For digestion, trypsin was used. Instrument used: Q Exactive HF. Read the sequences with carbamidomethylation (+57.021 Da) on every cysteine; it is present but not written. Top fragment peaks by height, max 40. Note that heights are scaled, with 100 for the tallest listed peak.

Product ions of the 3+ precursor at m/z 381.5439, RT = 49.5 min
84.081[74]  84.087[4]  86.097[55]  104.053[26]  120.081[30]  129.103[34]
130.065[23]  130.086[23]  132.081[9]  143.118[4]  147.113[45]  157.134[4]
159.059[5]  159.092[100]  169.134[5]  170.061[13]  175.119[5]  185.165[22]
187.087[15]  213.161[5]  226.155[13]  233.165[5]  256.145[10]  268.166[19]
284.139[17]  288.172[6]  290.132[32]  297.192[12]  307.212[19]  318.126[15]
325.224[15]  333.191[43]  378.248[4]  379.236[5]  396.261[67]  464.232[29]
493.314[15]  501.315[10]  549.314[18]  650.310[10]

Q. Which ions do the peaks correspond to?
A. immonium K-17 at 84.081 | immonium M at 104.053 | y1-18 at 129.103 | y1-17 at 130.086 | y1 at 147.113 | immonium W at 159.092 | b2 at 226.155 | PW-28 internal at 256.145 | PVA internal at 268.166 | PW internal at 284.139 | WM-28 internal at 290.132 | b3-18 at 307.212 | WM internal at 318.126 | b3 at 325.224 | y2 at 333.191 | b4-18 at 378.248 | b4-17 at 379.236 | b4 at 396.261 | y3 at 464.232 | b5 at 493.314 | y4 at 650.310

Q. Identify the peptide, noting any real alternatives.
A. KPVAPWMWK (0.99)

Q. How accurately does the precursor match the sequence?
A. Using the theoretical m/z of 381.5442, one obtains an error of -0.7 ppm.